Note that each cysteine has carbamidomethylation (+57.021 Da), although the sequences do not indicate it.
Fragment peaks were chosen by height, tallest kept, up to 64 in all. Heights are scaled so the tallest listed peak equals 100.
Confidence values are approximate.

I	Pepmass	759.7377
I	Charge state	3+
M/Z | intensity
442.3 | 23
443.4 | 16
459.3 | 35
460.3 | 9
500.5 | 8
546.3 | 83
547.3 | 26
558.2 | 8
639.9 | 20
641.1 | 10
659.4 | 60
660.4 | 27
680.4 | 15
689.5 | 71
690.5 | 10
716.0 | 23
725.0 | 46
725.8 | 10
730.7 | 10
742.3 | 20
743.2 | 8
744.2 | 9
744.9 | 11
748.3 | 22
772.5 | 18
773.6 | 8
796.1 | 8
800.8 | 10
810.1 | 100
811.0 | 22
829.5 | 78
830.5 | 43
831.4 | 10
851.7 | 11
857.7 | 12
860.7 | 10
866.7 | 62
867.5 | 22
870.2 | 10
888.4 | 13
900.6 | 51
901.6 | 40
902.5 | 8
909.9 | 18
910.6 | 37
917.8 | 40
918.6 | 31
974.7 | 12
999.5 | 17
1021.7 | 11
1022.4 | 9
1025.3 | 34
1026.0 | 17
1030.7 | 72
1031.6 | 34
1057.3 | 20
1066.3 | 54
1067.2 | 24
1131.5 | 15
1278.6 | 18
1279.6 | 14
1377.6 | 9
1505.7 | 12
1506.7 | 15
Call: VETIDTTGAGDAFVAGILSQLAK - very high, 99%
Modifications: none | Molecular formula: C100H165N25O35 | Monoisotopic mass: 2276.1900 Da | Explained intensity: 73% | Cleavages seen: 15 of 22 | Protein's organism: Ceratopteris richardii | Order not shown by the fragments: V1-E2, T6-A9, G10-A12, Q20-L21
Matched peaks: {"y17++ or b17++": 810.1, "y5": 546.3, "y8": 829.5, "b21++": 1030.7, "b14++": 689.5, "b18++": 866.7, "y6": 659.4, "b22++": 1066.3, "y9": 900.6, "b15++": 725.0, "y8 M+1": 830.5, "y19++": 917.8, "y4": 459.3, "y21++": 1025.3, "y6 M+1": 660.4, "y5 M+1": 547.3, "b15-H2O++": 716.0, "y4-NH3": 442.3, "b13++": 639.9, "b7-H2O": 742.3, "b13": 1278.6, "b19++": 909.9, "y7": 772.5, "y10": 999.5, "b14-H2O++": 680.4, "b12": 1131.5, "b13 M+1": 1279.6, "b9": 888.4, "b16": 1505.7, "y20++": 974.7, "b21-H2O++": 1021.7, "y18++": 860.7, "y4 M+1": 460.3, "b14": 1377.6, "y10++": 500.5, "b7-H2O M+1": 743.2, "b5": 558.2, "y7 M+1": 773.6}

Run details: Sampled organism(s): Ceratopteris richardii. Sample details: run type: fraction series; material: frond extract; extract: native extract, size exclusion chromatography. Protein digestion was performed with trypsin. Mass spectrometer: Orbitrap Fusion. Fragment tolerance: 0.5 m/z.